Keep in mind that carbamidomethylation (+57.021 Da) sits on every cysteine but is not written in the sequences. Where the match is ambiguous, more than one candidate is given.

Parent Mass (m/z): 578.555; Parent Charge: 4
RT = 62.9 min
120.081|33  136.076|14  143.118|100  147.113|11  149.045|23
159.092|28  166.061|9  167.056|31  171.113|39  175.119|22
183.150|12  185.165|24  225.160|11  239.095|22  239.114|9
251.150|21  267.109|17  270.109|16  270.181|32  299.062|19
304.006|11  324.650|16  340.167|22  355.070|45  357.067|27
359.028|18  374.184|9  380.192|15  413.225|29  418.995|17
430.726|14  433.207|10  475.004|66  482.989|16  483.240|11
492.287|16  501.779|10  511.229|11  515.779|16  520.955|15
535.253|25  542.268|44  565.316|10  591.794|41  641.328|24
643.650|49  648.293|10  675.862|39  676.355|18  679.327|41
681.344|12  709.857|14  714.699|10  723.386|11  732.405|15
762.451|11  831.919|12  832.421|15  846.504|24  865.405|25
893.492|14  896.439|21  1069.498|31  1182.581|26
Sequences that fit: {"GIVLHELMHVLGFWHEHTR": "99%"}
PTMs: none
Calculated mass: 2310.1844 Da
Intensity explained: 57%
Backbone bonds with an ion: 15 of 18
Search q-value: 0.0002
Protein's organism: Homo sapiens
Neutral mass: 2310.191 Da
Matched peaks:
175.119 y1
413.225 y3
542.268 y4
679.327 y5
340.167 y5^2+
865.405 y6
433.207 y6^2+
1069.498 y8
535.253 y8^2+
1182.581 y9
591.794 y9^2+
641.328 y10^2+
709.857 y11^2+
831.919 y13^2+
896.439 y14^2+
643.650 y15^3+
681.344 y16^3+
171.113 b2
270.181 b3
762.451 b7
893.492 b8
515.779 b9^2+
565.316 b10^2+
143.118 a2
239.114 internal-HT
251.150 internal-LH
267.109 internal-HE
380.192 internal-LHE
120.081 imm. F
159.092 imm. W
832.421 y13^2+ isotope

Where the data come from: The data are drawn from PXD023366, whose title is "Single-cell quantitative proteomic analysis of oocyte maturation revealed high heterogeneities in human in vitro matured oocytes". Species of origin: Homo sapiens. Single oocytes lysed in RapiGest, reduced with DTT, alkylated with iodoacetamide, digested with trypsin, desalted on StageTips; label-free LC-MS/MS on a Q Exactive HF. Sample details: material: oocyte (single cell); time: germinal vesicle stage; treatment: none (immature). Digestion: trypsin. MS/MS on Q Exactive HF, fragmentation by HCD.